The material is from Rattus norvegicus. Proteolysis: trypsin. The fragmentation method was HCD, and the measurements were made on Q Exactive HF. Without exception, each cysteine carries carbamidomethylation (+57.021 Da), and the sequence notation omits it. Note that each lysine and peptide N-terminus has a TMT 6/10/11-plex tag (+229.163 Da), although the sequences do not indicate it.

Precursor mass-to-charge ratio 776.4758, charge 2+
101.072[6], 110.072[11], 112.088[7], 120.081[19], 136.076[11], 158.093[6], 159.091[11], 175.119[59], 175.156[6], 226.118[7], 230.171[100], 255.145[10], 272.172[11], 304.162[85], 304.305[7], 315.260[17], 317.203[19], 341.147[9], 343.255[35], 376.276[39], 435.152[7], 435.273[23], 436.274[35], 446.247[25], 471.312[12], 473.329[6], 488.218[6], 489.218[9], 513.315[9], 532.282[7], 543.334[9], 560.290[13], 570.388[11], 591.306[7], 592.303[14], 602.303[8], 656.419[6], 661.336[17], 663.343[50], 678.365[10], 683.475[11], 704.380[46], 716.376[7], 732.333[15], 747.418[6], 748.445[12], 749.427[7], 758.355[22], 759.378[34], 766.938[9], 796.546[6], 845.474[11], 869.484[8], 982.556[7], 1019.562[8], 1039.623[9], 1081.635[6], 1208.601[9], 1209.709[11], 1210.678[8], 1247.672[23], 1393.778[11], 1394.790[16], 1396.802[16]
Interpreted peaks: 230.171 [whole tag] | 175.119 [y1] | 343.255 [b1] | 315.260 [a1] | 471.312 [b2] | 683.475 [b4] | 570.388 [b3] | 272.172 [y2] | 1209.709 [y10] | 255.145 [y2-17] | 1039.623 [b7] | 513.315 [y4] | 869.484 [y7] | 982.556 [y8] | 112.088 [imm(R-17)] | 796.546 [b5] | 1081.635 [y9] | 101.072 [imm(Q)] | 158.093 [y1-17]
Plausible peptides:
1. LQVILNEIQPR: 99%
Explained intensity: 32%
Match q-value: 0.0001
Order not fixed by the main ion series: N6-E7, I8-Q9